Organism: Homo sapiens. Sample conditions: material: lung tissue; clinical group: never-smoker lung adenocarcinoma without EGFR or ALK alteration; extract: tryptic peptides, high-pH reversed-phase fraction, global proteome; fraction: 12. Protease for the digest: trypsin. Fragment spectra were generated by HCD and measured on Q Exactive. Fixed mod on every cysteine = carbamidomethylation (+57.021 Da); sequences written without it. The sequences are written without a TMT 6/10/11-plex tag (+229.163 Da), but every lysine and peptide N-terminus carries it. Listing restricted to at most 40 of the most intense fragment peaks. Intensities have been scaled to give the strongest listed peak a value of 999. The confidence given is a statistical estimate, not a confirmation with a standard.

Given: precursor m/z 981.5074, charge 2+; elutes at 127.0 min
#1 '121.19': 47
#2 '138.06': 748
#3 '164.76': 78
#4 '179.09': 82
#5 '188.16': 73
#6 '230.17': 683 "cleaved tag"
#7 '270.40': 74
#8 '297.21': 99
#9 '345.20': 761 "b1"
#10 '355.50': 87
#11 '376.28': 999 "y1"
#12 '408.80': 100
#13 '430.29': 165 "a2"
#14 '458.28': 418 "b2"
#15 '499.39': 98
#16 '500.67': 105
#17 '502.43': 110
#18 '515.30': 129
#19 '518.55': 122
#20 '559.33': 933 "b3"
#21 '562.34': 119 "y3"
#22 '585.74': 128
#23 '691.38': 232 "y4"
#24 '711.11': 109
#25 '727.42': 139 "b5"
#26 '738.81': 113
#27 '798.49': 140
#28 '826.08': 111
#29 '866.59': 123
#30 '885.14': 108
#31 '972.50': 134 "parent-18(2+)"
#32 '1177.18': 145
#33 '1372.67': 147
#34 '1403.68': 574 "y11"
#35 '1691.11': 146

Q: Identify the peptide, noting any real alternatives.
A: DLTPAVTDNDEADK [99%]